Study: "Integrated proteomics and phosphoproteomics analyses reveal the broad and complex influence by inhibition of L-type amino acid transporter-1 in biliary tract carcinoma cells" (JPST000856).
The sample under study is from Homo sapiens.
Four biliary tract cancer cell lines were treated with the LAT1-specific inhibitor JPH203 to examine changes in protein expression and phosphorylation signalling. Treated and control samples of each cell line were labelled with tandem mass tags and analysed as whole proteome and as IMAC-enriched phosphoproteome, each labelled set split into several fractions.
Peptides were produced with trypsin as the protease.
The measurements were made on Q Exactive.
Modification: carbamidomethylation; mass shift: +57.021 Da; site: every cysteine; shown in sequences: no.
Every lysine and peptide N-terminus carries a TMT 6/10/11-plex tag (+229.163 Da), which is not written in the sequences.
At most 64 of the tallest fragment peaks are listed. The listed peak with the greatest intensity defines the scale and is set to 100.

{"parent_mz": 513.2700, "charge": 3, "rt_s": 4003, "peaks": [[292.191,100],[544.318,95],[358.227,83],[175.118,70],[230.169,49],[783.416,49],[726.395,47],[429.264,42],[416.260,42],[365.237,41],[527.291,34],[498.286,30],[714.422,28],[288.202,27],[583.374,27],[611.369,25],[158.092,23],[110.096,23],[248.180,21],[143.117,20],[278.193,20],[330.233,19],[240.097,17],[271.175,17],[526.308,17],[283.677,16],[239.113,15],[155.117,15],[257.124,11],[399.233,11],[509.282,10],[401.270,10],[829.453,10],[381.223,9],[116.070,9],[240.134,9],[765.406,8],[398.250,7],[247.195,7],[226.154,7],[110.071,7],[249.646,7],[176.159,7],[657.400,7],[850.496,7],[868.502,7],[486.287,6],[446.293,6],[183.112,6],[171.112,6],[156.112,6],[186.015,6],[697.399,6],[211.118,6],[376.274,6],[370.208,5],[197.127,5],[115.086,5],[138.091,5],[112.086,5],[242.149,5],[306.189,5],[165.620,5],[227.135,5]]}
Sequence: QAS(ph)LDGLQQLR [confident]
Modified residues: phosphorylation on S3 | Chemical formula: C59[13C]4H110N18[15N]O23P | Share of listed intensity explained: 63% | Bond coverage: 9 of 10 | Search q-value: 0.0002 | Protein match: TBC1 domain family member 25 (TBC1D25, Q3MII6) | Taxon: Homo sapiens | Precursor neutral mass: 1536.788 Da
Interpreted peaks: 544.318 -> y4, 358.227 -> b1, 175.118 -> y1, 230.169 -> whole tag, 783.416 -> b6-H3PO4, 726.395 -> b5-H3PO4, 429.264 -> b2, 416.260 -> y3, 527.291 -> y4-NH3, 498.286 -> b3-H3PO4, 714.422 -> y6, 288.202 -> y2, 611.369 -> b4-H3PO4, 158.092 -> y1-NH3, 143.117 -> int. GL-CO, 330.233 -> a1, 271.175 -> y2-NH3, 526.308 -> y4-H2O, 257.124 -> int. QQ, 399.233 -> y3-NH3, 401.270 -> a2, 829.453 -> y7, 398.250 -> y3-H2O, 657.400 -> y5, 171.112 -> int. GL, 697.399 -> y6-NH3, 370.208 -> int. LQQ, 112.086 -> R-NH3 immonium, 242.149 -> int. LQ